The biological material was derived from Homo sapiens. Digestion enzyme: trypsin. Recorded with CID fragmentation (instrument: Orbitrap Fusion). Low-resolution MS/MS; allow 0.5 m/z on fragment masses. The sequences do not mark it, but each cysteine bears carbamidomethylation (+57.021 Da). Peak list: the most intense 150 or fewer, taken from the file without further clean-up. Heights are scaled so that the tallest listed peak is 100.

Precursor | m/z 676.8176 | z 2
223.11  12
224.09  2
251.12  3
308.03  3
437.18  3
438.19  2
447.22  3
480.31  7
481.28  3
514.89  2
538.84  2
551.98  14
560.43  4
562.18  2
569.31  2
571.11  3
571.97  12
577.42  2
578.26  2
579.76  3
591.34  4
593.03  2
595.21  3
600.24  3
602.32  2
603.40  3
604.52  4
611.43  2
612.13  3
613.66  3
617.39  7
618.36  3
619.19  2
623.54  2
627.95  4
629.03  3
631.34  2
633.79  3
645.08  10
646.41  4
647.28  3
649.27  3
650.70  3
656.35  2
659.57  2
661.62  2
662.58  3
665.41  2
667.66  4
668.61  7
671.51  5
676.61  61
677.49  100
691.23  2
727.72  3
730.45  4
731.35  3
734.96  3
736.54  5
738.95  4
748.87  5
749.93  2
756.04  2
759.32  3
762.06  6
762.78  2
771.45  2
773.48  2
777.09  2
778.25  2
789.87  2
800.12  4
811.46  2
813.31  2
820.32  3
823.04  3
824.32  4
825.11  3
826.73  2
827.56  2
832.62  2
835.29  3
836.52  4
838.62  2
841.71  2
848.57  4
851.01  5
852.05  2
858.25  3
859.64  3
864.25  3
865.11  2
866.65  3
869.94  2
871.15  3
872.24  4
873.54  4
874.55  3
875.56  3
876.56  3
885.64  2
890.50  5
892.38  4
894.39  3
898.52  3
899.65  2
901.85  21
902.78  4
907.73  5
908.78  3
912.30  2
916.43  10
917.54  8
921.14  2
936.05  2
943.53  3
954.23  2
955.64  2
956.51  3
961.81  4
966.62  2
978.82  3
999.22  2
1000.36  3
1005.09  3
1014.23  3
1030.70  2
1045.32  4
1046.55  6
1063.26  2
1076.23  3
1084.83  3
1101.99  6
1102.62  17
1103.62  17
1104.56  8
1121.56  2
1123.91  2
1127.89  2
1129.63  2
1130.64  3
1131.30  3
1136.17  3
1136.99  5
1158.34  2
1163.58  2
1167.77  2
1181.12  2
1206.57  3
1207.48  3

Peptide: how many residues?
It contains 11 residues.

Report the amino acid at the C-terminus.
Lysine, K.

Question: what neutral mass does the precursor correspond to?
Applying (m/z − 1.00728) × 2 yields 1351.621 Da.

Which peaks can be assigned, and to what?
  223.11 a2
  251.12 b2
  437.18 b4
  480.31 y4
  481.28 y4 isotope
  551.98 y9++
  617.39 y5
  618.36 y5 isotope
  730.45 y6
  873.54 b7
  874.55 b7 isotope
  916.43 y7
  917.54 y7 isotope
  1102.62 y9
  1206.57 b10

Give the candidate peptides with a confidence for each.
#1 SYGEWLHGFEK - 0.99

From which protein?
Kinectin (KTN1, Q86UP2), residues 1090 to 1100.

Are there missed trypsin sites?
There are none.

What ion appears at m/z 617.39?
What appears at m/z 617.39 is y5, namely the last 5 residues (HGFEK), charge 1+.

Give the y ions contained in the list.
y4, y5, y6, y7 and y9.